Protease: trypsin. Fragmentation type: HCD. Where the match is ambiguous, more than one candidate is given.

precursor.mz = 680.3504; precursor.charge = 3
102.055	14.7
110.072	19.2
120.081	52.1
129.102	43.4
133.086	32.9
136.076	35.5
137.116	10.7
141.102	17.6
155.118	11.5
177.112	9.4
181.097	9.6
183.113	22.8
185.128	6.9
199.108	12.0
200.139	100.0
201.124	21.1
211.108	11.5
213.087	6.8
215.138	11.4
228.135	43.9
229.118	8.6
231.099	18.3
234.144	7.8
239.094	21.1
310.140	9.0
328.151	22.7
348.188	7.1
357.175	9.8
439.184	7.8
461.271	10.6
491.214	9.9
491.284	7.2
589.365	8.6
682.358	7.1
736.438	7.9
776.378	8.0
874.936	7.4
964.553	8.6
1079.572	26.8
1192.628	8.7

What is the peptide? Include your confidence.
#1 NIEPTEYIDDLFKLNSK: 0.99

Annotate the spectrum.
y2 234.144, y3 348.188, y4 461.271, y5 589.365, y6 736.438, y8 964.553, y9 1079.572, b2 228.135, b3 357.175, y1-18 129.102, b2-17 211.108, a2 200.139, PT-18 internal 181.097, PT internal 199.108, ID-28 internal 201.124, TE-18 internal 213.087, ID internal 229.118, TE internal 231.099, EPT-18 internal 310.140, EPT internal 328.151, PTEY internal 491.214, imm(E) 102.055, imm(F) 120.081, imm(Y) 136.076

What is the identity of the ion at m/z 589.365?
It is y5 at m/z 589.365: the last 5 residues (KLNSK), charge 1+.

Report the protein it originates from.
Rap guanine nucleotide exchange factor 6 (RAPGEF6, Q8TEU7), residues 878 to 894.

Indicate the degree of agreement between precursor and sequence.
m/z (calc) = 680.3492; error = +1.7 ppm.